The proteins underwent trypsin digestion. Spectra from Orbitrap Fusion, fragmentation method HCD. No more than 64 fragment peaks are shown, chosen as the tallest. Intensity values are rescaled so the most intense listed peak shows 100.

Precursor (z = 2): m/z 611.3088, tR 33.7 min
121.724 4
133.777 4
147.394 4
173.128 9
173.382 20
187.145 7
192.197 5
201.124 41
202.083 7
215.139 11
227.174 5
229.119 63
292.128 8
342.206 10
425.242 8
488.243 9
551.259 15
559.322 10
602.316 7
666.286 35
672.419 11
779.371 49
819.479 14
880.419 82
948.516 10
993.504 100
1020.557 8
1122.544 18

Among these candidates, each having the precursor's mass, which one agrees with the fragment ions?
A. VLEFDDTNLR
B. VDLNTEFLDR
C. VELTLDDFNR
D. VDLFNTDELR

Pick C, VELTLDDFNR. b and y ions matched to peaks: 3 for A, 1 for B, 8 for C and 1 for D.

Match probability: 0.99
Interpreted peaks: 551.259 (y4) | 666.286 (y5) | 779.371 (y6) | 880.419 (y7) | 993.504 (y8) | 1122.544 (y9) | 229.119 (b2) | 342.206 (b3) | 425.242 (b4-18) | 201.124 (a2) | 187.145 (LT-28 internal) | 215.139 (LT internal)